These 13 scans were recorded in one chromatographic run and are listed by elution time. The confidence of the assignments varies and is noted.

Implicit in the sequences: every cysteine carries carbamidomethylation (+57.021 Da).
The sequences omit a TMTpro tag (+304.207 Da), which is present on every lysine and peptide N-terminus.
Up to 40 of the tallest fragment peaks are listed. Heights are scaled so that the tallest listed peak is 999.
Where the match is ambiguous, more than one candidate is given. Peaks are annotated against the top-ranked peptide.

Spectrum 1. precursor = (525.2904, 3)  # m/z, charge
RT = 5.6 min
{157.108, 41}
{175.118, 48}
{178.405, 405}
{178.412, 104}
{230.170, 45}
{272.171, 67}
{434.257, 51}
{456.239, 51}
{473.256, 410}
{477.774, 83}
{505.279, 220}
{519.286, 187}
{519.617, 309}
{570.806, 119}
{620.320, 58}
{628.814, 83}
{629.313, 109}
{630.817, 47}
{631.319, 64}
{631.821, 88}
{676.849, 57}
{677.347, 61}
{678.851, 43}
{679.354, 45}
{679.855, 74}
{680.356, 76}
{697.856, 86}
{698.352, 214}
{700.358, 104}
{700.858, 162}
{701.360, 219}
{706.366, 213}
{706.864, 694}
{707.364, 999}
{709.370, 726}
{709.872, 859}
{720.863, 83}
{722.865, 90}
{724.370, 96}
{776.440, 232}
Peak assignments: none
Sequence: unassigned

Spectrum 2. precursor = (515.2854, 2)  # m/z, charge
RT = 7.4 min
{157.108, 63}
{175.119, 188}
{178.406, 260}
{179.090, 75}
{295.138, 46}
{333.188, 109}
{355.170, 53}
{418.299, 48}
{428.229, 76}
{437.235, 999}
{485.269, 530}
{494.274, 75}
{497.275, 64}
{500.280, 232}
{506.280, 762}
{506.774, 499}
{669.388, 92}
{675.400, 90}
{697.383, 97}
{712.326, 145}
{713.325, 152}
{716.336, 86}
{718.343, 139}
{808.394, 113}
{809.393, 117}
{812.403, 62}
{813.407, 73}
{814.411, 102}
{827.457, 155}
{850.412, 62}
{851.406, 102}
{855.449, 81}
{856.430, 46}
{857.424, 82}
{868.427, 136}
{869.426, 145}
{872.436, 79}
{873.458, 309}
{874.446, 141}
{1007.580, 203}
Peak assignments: none
Sequence: none found

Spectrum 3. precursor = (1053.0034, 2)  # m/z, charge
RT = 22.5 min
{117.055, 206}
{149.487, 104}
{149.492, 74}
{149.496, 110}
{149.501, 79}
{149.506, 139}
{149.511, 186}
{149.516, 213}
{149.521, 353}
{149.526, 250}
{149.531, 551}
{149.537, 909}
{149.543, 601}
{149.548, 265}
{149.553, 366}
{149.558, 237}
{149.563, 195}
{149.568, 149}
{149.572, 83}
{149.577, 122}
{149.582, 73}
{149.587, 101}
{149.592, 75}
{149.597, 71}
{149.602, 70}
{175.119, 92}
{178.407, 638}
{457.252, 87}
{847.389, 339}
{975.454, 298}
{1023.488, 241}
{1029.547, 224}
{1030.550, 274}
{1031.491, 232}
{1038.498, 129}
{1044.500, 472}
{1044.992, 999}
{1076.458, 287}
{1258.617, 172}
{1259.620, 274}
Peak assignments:
* 847.389 = b4+
* 1076.458 = b6+
* 1030.550 = y9+ iso1
* 1029.547 = y9+
* 1258.617 = y11+
* 175.119 = y1+
* 457.252 = y4+
Sequence: NQYDNDVTVWSPQGR with a sodium ion in place of a proton (+21.982 Da); the site is not settled
Confidence: toss-up, 40%

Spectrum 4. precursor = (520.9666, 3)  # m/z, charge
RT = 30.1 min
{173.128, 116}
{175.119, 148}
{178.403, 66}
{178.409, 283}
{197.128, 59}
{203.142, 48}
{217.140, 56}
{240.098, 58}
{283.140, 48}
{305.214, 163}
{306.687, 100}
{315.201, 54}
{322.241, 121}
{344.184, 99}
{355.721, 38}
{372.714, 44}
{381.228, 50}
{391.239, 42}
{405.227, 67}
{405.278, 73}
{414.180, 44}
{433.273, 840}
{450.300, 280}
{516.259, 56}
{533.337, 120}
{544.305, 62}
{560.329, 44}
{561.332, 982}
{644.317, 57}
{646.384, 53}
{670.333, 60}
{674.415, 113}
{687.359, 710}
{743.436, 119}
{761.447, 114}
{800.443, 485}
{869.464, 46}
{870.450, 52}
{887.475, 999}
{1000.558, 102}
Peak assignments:
* 887.475 = y8+
* 561.332 = b2+
* 433.273 = b1+
* 687.359 = y6+
* 800.443 = y7+
* 305.214 = tag ion
* 175.119 = y1+
* 533.337 = a2+
* 743.436 = b4-H2O+
* 761.447 = b4+
* 674.415 = b3+
* 1000.558 = y9+
* 344.184 = y6++
* 405.278 = a1+
* 405.227 = y3+
* 544.305 = b2-NH3+
* 670.333 = y6-NH3+
* 516.259 = y4-NH3+
* 870.450 = y8-NH3+
* 283.140 = AT[Dehydrated]Q internal
* 869.464 = y8-H2O+
* 414.180 = AT[Dehydrated]QM internal
Sequence: QQISLAT[Dehydrated]QMVR
Confidence: very likely, 90%
Explained intensity: 78%
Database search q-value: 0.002

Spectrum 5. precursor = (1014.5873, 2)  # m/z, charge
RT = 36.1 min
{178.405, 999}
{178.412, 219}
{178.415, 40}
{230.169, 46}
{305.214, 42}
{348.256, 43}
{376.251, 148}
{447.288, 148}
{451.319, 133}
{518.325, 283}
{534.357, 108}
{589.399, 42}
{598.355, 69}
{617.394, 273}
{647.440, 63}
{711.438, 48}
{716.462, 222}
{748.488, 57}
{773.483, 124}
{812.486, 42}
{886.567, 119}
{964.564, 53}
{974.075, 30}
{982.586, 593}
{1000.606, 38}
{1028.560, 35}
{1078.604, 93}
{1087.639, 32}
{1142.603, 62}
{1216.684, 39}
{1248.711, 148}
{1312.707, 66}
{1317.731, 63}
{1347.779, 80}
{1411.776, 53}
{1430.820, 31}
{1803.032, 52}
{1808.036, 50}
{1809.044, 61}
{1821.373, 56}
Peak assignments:
* 982.586 = precursor-CH4SO++
* 518.325 = b3+
* 617.394 = b4+
* 716.462 = b5+
* 447.288 = b2+
* 1248.711 = y9-CH4SO+
* 376.251 = b1+
* 451.319 = y1+
* 773.483 = b6+
* 886.567 = b7+
* 534.357 = y2-CH4SO+
* 1078.604 = y7-CH4SO+
* 1347.779 = y10-CH4SO+
* 598.355 = y2+
* 1312.707 = y9+
* 647.440 = y3-CH4SO+
* 1317.731 = b11+
* 1142.603 = y7+
* 748.488 = y4-CH4SO+
* 1411.776 = y10+
* 964.564 = y6-CH4SO+
* 711.438 = y3+
* 348.256 = a1+
* 812.486 = y4+
* 589.399 = a4+
* 305.214 = tag ion
* 1216.684 = b10+
* 1000.606 = b8+
* 1028.560 = y6+
* 1087.639 = b9+
* 1430.820 = b12+
Sequence: AAAVVGINSETIM[Oxidation]K
Confidence: near certain, 99%
Explained intensity: 68%
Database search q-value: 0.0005

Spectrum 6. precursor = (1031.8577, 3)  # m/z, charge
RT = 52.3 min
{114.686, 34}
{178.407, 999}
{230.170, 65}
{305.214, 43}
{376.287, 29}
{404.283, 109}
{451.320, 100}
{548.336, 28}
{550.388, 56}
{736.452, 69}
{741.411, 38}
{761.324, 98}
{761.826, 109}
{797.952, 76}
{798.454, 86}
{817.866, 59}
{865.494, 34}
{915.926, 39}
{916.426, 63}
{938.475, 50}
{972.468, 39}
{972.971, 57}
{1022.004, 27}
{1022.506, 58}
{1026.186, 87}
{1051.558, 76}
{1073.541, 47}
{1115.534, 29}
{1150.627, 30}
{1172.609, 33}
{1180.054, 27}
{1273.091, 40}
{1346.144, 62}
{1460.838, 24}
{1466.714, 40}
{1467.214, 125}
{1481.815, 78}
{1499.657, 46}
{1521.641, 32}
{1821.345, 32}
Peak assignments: none
Sequence: unassigned

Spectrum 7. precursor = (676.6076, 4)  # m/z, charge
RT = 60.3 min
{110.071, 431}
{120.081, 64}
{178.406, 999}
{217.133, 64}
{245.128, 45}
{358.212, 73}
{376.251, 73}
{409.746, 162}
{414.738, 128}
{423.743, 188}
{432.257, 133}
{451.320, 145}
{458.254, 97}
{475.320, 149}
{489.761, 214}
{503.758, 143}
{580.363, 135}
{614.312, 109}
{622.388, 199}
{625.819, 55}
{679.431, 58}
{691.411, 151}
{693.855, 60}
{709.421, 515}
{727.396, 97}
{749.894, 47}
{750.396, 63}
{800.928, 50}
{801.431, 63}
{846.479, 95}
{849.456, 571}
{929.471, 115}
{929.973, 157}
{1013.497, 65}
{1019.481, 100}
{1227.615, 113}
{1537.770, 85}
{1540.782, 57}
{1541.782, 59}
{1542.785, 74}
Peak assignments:
* 849.456 = y12++
* 709.421 = b4+
* 110.071 = imm H
* 622.388 = b3+
* 423.743 = b5++
* 929.973 = y13++ iso1
* 691.411 = b4-H2O+
* 475.320 = b2+
* 451.320 = y1+
* 503.758 = b6++
* 580.363 = y2+
* 414.738 = b5-H2O++
* 929.471 = y13++
* 1227.615 = y8+
* 614.312 = y8++
* 727.396 = y10++
* 846.479 = b5+
* 376.251 = b1+
* 358.212 = PFL internal
* 217.133 = PF-CO internal
* 120.081 = imm F
* 801.431 = y11++ iso1
* 679.431 = y3+
* 625.819 = b8++
* 800.928 = y11++
* 245.128 = PF internal
Sequence: AVFSHCPFLLPQGEDVEK + a sodium ion in place of a proton (+21.982 Da) (site open)
Confidence: very likely, 90%

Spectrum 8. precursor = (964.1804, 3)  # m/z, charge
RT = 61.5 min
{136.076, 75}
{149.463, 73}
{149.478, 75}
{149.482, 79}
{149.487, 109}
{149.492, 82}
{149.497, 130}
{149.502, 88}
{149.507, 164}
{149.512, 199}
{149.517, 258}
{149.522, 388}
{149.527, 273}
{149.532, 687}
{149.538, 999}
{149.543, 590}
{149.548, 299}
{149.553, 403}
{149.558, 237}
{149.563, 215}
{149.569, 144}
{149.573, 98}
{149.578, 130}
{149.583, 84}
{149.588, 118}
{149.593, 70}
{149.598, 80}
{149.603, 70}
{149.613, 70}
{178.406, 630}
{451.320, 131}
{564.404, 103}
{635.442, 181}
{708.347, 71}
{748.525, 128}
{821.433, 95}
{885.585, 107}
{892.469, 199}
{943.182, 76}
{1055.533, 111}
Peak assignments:
* 892.469 = b6+
* 635.442 = y3+
* 451.320 = y1+
* 748.525 = y4+
* 1055.533 = b7+
* 885.585 = y5+
* 564.404 = y2+
* 821.433 = b5+
* 136.076 = imm Y
* 708.347 = b4+
Sequence: DSNSLAYYNM[Oxidation]AN[Deamidated]GAVIHLALK
Confidence: likely, 75%
Other possibilities: DSNSLAYYN[Deamidated]M[Oxidation]ANGAVIHLALK [long shot, 15%]

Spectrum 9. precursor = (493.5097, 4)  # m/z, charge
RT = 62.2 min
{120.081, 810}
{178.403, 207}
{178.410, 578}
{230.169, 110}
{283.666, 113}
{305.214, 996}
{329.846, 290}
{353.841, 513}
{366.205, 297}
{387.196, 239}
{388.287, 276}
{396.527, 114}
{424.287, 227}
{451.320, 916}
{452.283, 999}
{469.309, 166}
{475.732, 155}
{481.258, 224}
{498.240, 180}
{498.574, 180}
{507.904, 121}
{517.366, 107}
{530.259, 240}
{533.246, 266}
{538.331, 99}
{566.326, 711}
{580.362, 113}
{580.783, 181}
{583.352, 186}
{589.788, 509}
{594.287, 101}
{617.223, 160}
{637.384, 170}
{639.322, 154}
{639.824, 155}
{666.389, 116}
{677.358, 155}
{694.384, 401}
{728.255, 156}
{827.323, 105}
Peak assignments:
* 452.283 = b1+
* 305.214 = tag ion
* 451.320 = y1+
* 120.081 = imm F
* 566.326 = b2+
* 589.788 = y7++
* 694.384 = b3+
* 533.246 = y6++
* 424.287 = a1+
* 580.783 = y7-H2O++
* 637.384 = y3+
* 639.824 = y8++ iso1
* 677.358 = b3-NH3+
* 639.322 = y8++
* 666.389 = a3+
* 580.362 = y2+
* 538.331 = a2+
Sequence: FNQVLDQFGEK with a calcium ion in place of two protons (+37.947 Da) (unlocalised)
Confidence: very likely, 90%

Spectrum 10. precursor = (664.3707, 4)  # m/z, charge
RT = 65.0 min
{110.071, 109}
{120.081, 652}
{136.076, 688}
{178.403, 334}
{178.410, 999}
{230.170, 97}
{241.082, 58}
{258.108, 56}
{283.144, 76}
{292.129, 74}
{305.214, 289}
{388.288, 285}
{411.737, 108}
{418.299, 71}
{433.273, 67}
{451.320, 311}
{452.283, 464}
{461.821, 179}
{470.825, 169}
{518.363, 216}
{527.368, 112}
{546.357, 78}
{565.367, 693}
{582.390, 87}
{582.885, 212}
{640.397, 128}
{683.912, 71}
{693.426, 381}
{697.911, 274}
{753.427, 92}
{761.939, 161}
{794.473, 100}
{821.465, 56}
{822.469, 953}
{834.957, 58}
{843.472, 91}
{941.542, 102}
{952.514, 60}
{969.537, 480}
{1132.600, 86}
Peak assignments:
* 822.469 = b4+
* 565.367 = b2+
* 136.076 = imm Y
* 120.081 = imm F
* 969.537 = b5+
* 452.283 = b1+
* 693.426 = b3+
* 451.320 = y1+
* 305.214 = tag ion
* 697.911 = y7++
* 582.885 = y5++
* 470.825 = y3++
* 761.939 = y8++
* 640.397 = y6++
* 527.368 = y4++
* 941.542 = a5+
* 794.473 = a4+
* 753.427 = y8-NH3++
* 843.472 = y9++
* 1132.600 = b6+
* 292.129 = YQ internal
* 952.514 = b5-NH3+
* 834.957 = y9-NH3++
* 258.108 = QE internal
Sequence: FLQEFYQDDE[Dehydrated]LGKK
Confidence: likely, 75%
Other possibilities: FLQEFYQDD[Dehydrated]ELGKK [long shot, 10%]
The fragments leave the site open.

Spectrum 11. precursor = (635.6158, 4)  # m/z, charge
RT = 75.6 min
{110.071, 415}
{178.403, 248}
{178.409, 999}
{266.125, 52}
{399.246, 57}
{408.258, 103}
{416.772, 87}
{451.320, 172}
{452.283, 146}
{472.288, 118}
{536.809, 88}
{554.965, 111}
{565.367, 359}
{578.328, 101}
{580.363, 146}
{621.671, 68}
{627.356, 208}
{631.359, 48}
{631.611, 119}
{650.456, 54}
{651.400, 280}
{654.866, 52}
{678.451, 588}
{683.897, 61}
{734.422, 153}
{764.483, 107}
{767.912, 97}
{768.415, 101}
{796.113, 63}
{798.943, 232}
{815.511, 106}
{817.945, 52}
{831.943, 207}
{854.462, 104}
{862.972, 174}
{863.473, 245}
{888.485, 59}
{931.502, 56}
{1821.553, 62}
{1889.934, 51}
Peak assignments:
* 678.451 = b3+
* 110.071 = imm H
* 565.367 = b2+
* 651.400 = y3+
* 863.473 = y12++ iso1
* 798.943 = y11++
* 627.356 = y8++
* 831.943 = b11++
* 862.972 = y12++
* 451.320 = y1+
* 734.422 = y10++
* 452.283 = b1+
* 580.363 = y2+
* 631.611 = precursor-NH3++++ iso1
* 472.288 = b5++
* 764.483 = y4+
* 815.511 = b4+
* 854.462 = y12-NH3++
* 408.258 = b4++
* 578.328 = b7-H2O++
* 768.415 = b10++ iso1
* 767.912 = b10++
* 536.809 = b6++
* 683.897 = y9++
* 888.485 = b12++
* 931.502 = y13++
* 650.456 = a3+
* 266.125 = HQ internal
* 631.359 = precursor-NH3++++
Sequence: FLLHQETLPEQLLAEK plus a sodium ion in place of a proton (+21.982 Da), site not determined
Confidence: very likely, 90%

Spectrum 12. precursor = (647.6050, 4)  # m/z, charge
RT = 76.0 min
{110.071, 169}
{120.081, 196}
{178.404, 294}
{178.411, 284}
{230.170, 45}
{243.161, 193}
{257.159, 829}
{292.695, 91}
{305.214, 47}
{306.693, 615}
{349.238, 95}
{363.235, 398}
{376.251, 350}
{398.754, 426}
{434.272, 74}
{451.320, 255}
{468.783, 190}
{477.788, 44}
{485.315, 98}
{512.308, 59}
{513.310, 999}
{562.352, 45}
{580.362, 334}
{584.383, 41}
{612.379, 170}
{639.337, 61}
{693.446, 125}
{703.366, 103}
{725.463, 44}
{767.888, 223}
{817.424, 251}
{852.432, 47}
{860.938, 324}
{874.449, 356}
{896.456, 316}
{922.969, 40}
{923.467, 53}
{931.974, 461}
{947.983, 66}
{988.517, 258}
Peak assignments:
* 513.310 = b2+
* 257.159 = b2++
* 306.693 = b3++
* 931.974 = y14++
* 398.754 = b5++
* 363.235 = b4++
* 874.449 = b14++
* 376.251 = b1+
* 580.362 = y2+
* 860.938 = y12++
* 896.456 = y13++
* 988.517 = y15++
* 451.320 = y1+
* 817.424 = b13++
* 767.888 = y10++
* 120.081 = imm F
* 468.783 = b7-H2O++
* 612.379 = b3+
* 110.071 = imm H
* 693.446 = y3+
* 703.366 = y9++
* 485.315 = a2+
* 434.272 = b6++
* 947.983 = b15++
* 639.337 = y8++
* 923.467 = y14-NH3++
* 305.214 = tag ion
* 852.432 = y12-NH3++
* 562.352 = y2-H2O+
* 477.788 = b7++
* 725.463 = b4+
* 584.383 = a3+
* 922.969 = y14-H2O++
Sequence: AHVLAASVEQATENFLEK with a sodium ion in place of a proton (+21.982 Da); the site is not settled
Confidence: very likely, 90%

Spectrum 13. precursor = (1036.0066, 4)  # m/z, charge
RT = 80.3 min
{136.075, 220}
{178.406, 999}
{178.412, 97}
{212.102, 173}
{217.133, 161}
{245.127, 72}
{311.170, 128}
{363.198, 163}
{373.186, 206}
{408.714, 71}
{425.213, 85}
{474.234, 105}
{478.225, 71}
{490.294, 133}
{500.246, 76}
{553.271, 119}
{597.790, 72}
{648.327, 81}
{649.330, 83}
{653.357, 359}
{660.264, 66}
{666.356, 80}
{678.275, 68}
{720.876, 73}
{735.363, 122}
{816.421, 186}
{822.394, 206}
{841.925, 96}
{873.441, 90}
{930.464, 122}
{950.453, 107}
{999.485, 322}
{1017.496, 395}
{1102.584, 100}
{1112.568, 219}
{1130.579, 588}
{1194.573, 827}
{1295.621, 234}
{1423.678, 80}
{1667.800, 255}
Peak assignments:
* 1194.573 = y11+
* 1130.579 = b8+
* 1017.496 = b7+
* 653.357 = b3+
* 999.485 = b7-H2O+
* 1667.800 = y15+
* 1295.621 = y12+
* 136.075 = imm Y
* 1112.568 = b8-H2O+
* 822.394 = y8+
* 373.186 = PFQ internal
* 816.421 = b4+
* 212.102 = PN internal
* 363.198 = y3+
* 490.294 = b2+
* 311.170 = PNV internal
* 735.363 = y7+
* 930.464 = b6+
* 553.271 = PNVNQ internal
* 950.453 = y9+
* 474.234 = PFQT internal
* 1102.584 = a8+
* 873.441 = b5+
* 425.213 = PNVN internal
* 649.330 = y6+ iso1
* 648.327 = y6+
* 1423.678 = y13+
* 666.356 = PNVNQI internal
* 597.790 = y11++
* 245.127 = y2-NH3+
* 478.225 = y4+
Sequence: GQYYGGSLPNVNQIGSGTM[Oxidation]DLPFQTPFQSSGLDTSR isolated at M+1
Confidence: very likely, 90%
Explained intensity: 78%
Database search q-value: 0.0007

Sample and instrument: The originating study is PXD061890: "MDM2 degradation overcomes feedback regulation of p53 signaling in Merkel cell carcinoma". Species: Homo sapiens. Cells lysed in 8 M urea/EPPS, reduced (TCEP), alkylated (iodoacetamide), methanol-chloroform precipitated, trypsin digested, TMT labelled and fractionated; analysed on Orbitrap Fusion Lumos. Digestion enzyme: trypsin. Spectra were acquired by HCD fragmentation; the instrument was Orbitrap Fusion Lumos.